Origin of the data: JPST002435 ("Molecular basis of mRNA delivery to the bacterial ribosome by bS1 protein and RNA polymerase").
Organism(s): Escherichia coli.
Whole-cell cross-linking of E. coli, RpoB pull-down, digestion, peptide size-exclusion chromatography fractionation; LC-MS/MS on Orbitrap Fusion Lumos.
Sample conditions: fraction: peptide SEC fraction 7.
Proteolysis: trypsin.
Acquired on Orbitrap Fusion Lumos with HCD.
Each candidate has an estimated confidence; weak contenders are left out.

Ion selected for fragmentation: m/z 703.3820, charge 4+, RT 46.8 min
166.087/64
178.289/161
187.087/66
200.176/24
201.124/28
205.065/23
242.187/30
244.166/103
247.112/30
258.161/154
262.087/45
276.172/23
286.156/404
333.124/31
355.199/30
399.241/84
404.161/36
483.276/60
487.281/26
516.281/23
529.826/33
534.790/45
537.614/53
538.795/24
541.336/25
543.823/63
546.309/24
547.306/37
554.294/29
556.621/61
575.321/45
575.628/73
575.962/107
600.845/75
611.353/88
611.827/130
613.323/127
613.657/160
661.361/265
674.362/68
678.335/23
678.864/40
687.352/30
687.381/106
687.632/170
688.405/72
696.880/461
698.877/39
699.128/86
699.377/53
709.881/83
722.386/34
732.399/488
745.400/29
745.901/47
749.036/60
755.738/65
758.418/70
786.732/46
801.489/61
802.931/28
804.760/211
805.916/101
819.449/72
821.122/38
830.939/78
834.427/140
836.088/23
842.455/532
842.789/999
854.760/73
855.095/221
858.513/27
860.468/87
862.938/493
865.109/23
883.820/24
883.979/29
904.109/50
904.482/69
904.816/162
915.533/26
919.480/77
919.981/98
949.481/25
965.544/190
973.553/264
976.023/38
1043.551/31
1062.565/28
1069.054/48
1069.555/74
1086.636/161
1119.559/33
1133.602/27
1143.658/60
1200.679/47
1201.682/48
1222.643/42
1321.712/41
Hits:
  VWIFKGEILGGM(ox)AAVEQPEKPAAQPK: firm, 99%
Modified residues: oxidation on M12; Chemical formula: C129H204N32O36S; Calculated mass: 2809.4837 Da; Matched intensity: 81%; Taxon: Escherichia coli; Neutral mass: 2809.499 Da; Residues whose order the peaks leave open: G6-E7, P18-K20, P21-Q24, P25-K26
Annotation: 842.789: y24+++ isotope, 842.455: y24+++, 862.938: y17++, 732.399: y14++, 696.880: y13++, 286.156: b2, 661.361: y12++, 973.553: b8, 804.760: y23+++, 965.544: y9, 687.632: precursor-CH4SO++++ isotope, 904.816: y25+++ isotope, 1086.636: b9, 613.657: y18+++ isotope, 258.161: a2, 834.427: y16++, 611.827: y11++, 613.323: y18+++, 575.962: y17+++ isotope, 687.381: precursor-CH4SO++++, 244.166: y2, 805.916: y15++, 919.981: y18++ isotope, 611.353: y6, 860.468: b7, 699.128: precursor-NH3++++, 399.241: b3, 709.881: b13++, 830.939: y17-CH4SO++, 919.480: y18++, 600.845: b11++, 1069.555: y21++ isotope, 575.628: y17+++, 904.482: y25+++, 674.362: b12++, 755.738: y22+++, 543.823: b9++, 556.621: y16+++, 483.276: y9++, 1143.658: b10, 537.614: y15+++, 699.377: precursor-NH3++++ isotope, 1069.054: y21++, 1201.682: b11 isotope, 1200.679: b11, 745.901: b14++ isotope, 262.087: internal GGM(ox), 1222.643: y11, 1321.712: y12, 698.877: precursor-H2O++++, 976.023: y19++, 547.306: y10++, 333.124: internal GGM(ox)A, 355.199: y3-NH3, 745.400: b14++, 487.281: b8++, 538.795: y10-NH3++, 546.309: b4, 205.065: internal GM(ox), 276.172: internal FK